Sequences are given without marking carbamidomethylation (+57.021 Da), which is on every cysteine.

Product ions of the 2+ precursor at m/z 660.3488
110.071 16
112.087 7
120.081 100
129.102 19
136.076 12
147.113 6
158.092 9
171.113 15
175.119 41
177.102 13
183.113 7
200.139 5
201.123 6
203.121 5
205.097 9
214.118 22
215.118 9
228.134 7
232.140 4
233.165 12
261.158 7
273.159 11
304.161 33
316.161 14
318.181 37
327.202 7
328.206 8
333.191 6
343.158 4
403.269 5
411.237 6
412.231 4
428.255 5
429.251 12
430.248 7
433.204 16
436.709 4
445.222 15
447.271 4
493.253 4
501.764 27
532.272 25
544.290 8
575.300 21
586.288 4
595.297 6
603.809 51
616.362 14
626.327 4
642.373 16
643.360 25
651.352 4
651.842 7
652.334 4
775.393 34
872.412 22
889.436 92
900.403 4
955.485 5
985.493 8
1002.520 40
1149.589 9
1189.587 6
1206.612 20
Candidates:
#1 IGFLNDKVEER 0.99
Modifications: none | Chemical formula: C58H94N16O19 | Calculated monoisotopic mass: 1318.6881 Da | Matched intensity: 72% | Bonds covered: 9 of 10 | Source protein: 7-methylguanosine phosphate-specific 5'-nucleotidase (Nt5c3b, Q3UFY7) | Residues: 250-260 | Organism: Mus musculus | Neutral mass: 1318.683 Da
Peak assignments:
* 112.09 = imm. R-NH3
* 120.08 = imm. F
* 158.09 = y1-NH3
* 171.11 = b2
* 175.12 = y1
* 177.10 = internal-GF-CO
* 200.14 = internal-LN-CO
* 205.10 = internal-GF
* 228.13 = internal-LN
* 233.17 = internal-FL-CO
* 261.16 = internal-FL
* 304.16 = y2
* 318.18 = b3
* 343.16 = internal-LND
* 433.20 = y3
* 436.71 = y7-NH3 2+
* 445.22 = y7 2+
* 493.25 = y8-NH3 2+
* 501.76 = y8 2+
* 532.27 = y4
* 575.30 = y9 2+
* 595.30 = y10-NH3 2+
* 603.81 = y10 2+
* 651.35 = precursor-H2O 2+
* 651.84 = precursor-NH3 2+
* 775.39 = y6
* 872.41 = y7-NH3
* 889.44 = y7
* 985.49 = y8-NH3
* 1002.52 = y8
* 1149.59 = y9
* 1189.59 = y10-NH3
* 1206.61 = y10

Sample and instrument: organism=Mus musculus. Proteins were digested with trypsin. Fragmentation was carried out by HCD, with Orbitrap Exploris 480 as the instrument.